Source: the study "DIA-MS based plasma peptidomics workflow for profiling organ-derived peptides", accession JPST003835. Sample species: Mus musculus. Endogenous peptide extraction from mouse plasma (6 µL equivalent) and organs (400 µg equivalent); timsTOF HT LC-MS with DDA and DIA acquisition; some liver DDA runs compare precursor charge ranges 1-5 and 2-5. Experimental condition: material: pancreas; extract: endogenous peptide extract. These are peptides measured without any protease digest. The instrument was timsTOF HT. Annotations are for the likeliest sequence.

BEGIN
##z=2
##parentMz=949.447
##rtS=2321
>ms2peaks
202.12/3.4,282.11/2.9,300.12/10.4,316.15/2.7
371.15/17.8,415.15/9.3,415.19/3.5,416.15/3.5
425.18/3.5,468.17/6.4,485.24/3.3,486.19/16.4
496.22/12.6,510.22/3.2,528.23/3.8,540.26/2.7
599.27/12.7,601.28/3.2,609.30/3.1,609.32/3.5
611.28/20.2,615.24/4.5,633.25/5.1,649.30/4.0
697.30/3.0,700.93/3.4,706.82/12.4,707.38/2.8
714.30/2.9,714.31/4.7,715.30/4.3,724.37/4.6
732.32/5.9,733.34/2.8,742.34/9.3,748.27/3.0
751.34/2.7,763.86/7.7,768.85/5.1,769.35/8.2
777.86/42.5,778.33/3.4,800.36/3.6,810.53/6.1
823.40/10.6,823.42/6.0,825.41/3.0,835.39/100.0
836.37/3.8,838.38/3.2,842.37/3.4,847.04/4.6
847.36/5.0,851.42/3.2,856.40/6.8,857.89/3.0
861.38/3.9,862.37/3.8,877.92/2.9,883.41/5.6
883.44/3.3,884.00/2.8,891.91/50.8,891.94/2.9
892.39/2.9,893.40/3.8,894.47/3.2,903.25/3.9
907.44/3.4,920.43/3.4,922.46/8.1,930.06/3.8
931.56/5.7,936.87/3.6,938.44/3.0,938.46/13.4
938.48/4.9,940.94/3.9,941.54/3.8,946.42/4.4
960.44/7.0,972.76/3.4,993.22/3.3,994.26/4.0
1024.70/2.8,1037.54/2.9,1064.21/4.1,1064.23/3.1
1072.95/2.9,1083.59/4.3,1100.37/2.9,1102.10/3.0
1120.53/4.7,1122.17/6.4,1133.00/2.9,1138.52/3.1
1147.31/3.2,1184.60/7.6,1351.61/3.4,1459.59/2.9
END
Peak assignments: 415.15 is int DPSD | 425.18 is int HTDA | 486.19 is int PSDAD | 510.22 is b5-H2O+ | 528.23 is b5+ | 599.27 is b6+ | 611.28 is y6+ | 714.30 is b7+ | 724.37 is y7+ | 777.86 is y15-H2O++ | 823.42 is y8+ | 835.39 is y16++ | 856.40 is b16++ | 861.38 is b8+ | 891.91 is b17++ | 938.46 is y9+ | 940.94 is precursor-NH3++ | 960.44 is b9+ | 1037.54 is y10+ | 1184.60 is y11+
Assignment: LDPSDADFVDVIHTDAAP [0.99]
PTMs: none
Elemental formula: C83H124N20O31
Calculated monoisotopic mass: 1896.8741 Da
Explained intensity: 47%
Backbone bonds with an ion: 11 of 17
Taxon: Mus musculus